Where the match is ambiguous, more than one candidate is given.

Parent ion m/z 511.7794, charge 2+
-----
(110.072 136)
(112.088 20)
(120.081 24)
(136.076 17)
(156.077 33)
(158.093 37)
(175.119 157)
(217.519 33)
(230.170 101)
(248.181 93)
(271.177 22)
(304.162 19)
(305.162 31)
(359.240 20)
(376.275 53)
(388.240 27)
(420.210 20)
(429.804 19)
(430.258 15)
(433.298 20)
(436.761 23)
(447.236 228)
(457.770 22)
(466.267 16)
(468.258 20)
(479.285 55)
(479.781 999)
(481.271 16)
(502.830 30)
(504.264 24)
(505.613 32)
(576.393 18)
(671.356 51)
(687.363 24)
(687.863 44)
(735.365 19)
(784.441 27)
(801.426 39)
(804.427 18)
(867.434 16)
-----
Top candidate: [TMT6plex]-GEM[Oxidation]TALR (confidence 90%)
Elemental formula: C39[13C]4H76N11[15N]O14S
Theoretical neutral mass: 1021.5429 Da
Mass error: +1.3 ppm
Explained intensity: 57%
Residues whose order the peaks leave open: G1-E2, M3-T4
Peak identities:
-----
(110.072 136) ?
(112.088 20) imm(R-NH3)
(120.081 24) ?
(136.076 17) ?
(156.077 33) ?
(158.093 37) y1-NH3
(175.119 157) y1
(217.519 33) ?
(230.170 101) tag ion
(248.181 93) ?
(271.177 22) y2-NH3
(304.162 19) y5++
(305.162 31) ?
(359.240 20) y3
(376.275 53) ?
(388.240 27) a2
(420.210 20) ?
(429.804 19) ?
(430.258 15) ?
(433.298 20) ?
(436.761 23) ?
(447.236 228) ?
(457.770 22) ?
(466.267 16) ?
(468.258 20) ?
(479.285 55) ?
(479.781 999) prec-CH4SO++
(481.271 16) ?
(502.830 30) ?
(504.264 24) ?
(505.613 32) ?
(576.393 18) ?
(671.356 51) b5-CH4SO
(687.363 24) ?
(687.863 44) ?
(735.365 19) b5
(784.441 27) b6-CH4SO
(801.426 39) ?
(804.427 18) ?
(867.434 16) ?
-----

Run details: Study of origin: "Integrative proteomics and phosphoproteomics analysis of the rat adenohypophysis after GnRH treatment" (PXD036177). This sample is of Rattus norvegicus origin. Conditions of this sample: material: adenohypophysis; multiplexed conditions: negative control and GnRH (gonadorelin) treated. For digestion, trypsin was used. Spectra were acquired by HCD fragmentation; the instrument was Q Exactive HF.